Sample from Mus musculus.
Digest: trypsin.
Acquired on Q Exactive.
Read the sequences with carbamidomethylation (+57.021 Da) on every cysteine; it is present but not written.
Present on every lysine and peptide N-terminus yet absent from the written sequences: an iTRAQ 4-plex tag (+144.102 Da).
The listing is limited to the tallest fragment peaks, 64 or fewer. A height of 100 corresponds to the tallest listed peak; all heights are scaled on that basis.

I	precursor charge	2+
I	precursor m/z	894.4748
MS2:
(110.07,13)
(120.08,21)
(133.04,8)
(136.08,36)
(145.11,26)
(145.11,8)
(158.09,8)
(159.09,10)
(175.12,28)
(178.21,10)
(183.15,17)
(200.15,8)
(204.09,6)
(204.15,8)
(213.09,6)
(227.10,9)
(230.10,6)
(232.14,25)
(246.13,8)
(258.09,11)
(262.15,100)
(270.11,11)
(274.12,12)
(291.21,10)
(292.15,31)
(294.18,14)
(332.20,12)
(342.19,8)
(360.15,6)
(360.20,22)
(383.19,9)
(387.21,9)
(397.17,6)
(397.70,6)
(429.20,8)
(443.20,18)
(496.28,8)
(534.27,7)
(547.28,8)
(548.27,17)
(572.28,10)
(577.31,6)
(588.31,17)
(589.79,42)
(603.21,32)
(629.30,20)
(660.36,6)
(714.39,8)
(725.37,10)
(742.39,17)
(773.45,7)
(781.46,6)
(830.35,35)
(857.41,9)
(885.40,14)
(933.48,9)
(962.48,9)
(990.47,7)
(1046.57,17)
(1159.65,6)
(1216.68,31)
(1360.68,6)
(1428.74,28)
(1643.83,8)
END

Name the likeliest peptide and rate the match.
SQPDGILCILGIDSR
Conf.: 99%

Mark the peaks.
133.04 [Imm-C(cam)] | 145.11 [whole tag] | 158.09 [y1-NH3] | 175.12 [y1] | 204.15 [a1] | 213.09 [int(PD)] | 232.14 [b1] | 246.13 [int(LC-CO)] | 262.15 [y2] | 270.11 [int(PDG)] | 274.12 [int(LC)] | 332.20 [a2] | 342.19 [b2-H2O] | 360.15 [y3-NH3] | 360.20 [b2] | 383.19 [int(PDGI)] | 387.21 [int(ILC)] | 496.28 [int(PDGIL)] | 547.28 [y5] | 572.28 [b4] | 629.30 [b5] | 660.36 [y6] | 742.39 [b6] | 773.45 [y7] | 933.48 [y8] | 1046.57 [y9] | 1159.65 [y10] | 1216.68 [y11] | 1428.74 [y13]